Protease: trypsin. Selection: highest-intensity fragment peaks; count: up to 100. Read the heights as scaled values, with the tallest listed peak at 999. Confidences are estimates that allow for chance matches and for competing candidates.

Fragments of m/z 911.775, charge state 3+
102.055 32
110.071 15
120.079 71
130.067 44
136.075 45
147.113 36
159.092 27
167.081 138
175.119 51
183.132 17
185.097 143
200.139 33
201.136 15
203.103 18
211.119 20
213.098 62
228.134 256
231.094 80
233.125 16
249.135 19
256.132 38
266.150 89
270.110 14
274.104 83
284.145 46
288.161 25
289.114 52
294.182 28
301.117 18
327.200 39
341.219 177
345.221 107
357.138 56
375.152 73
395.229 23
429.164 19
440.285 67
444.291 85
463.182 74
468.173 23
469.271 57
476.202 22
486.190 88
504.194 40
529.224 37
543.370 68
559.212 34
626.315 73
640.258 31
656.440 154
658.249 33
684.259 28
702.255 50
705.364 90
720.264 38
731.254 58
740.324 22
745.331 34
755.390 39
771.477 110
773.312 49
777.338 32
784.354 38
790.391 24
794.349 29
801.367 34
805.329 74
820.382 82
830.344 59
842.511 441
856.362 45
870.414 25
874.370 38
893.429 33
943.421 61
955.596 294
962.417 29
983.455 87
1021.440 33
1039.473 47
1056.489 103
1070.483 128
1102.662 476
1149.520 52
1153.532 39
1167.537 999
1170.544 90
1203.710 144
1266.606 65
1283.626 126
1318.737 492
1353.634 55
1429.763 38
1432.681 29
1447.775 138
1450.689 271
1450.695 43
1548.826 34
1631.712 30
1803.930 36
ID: INIVWEDDANLPSVPSYDYFTFK (0.99)
Theoretical neutral mass: 2732.3010 Da
Bond coverage: 15 of 22
Order taken from the database: I1-N2, W5-N10, Y19-F20
Peak assignments: y9 = 1167.537; y12 = 1450.689; b2 = 228.134; b3 = 341.219; y8 = 1070.483; b11 = 1283.626; y5 = 705.364; b10 = 1170.544; y7 = 983.455; y6 = 820.382; int(PSYD) = 463.182; immonium F = 120.079; b4 = 440.285; y10 = 1266.606; y11 = 1353.634; y9-H2O = 1149.520; int(PSYDYF) = 773.312; b9-NH3 = 1039.473; immonium Y = 136.075; int(NIV) = 327.200; y1 = 147.113; a2 = 200.139; immonium E = 102.055; y12-H2O = 1432.681; y2 = 294.182; immonium W = 159.092; y3 = 395.229; int(DAN) = 301.117